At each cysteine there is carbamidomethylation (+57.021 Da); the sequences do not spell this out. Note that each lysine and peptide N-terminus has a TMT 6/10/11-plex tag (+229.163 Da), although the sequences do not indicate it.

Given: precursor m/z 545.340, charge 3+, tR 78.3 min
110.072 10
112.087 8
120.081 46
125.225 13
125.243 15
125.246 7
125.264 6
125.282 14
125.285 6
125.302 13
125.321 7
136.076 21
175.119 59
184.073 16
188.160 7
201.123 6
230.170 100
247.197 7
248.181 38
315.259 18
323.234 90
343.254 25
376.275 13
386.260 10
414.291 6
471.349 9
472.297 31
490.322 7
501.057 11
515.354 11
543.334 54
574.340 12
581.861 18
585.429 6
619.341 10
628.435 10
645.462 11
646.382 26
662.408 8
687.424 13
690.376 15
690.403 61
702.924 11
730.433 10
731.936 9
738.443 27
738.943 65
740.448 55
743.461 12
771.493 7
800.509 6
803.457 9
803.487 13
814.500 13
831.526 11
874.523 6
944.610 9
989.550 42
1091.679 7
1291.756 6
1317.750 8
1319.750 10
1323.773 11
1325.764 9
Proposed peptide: IEAFLADLKR
Probability: 99%
Other possibilities: none found
Monoisotopic mass: 1632.9969 Da | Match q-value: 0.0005 | From protein: Translation initiation factor eIF2B subunit beta (eif2b2, A0A8C5B515) | Position in protein: 14-23 | Taxon: Gadus morhua | Observed mass: 1632.998 Da
Peak annotations: 175.119 y1 | 645.462 y3 | 323.234 y3++ | 831.526 y5 | 944.610 y6 | 1091.679 y7 | 581.861 y8++ | 1291.756 y9 | 646.382 y9++ | 343.254 b1 | 472.297 b2 | 543.334 b3 | 690.403 b4 | 803.487 b5 | 874.523 b6 | 989.550 b7 | 515.354 y2-NH3 | 628.435 y3-NH3 | 743.461 y4-NH3 | 814.500 y5-NH3 | 315.259 a1 | 662.408 a4 | 471.349 int LK | 112.087 imm R-NH3 | 120.081 imm F | 230.170 cleaved tag

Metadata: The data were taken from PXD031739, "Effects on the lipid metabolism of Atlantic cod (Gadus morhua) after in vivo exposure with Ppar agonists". Source species: Gadus morhua. Sample details: material: liver. The protein sample was treated with trypsin for digestion. Tandem mass spectra were obtained on Q Exactive by means of HCD fragmentation.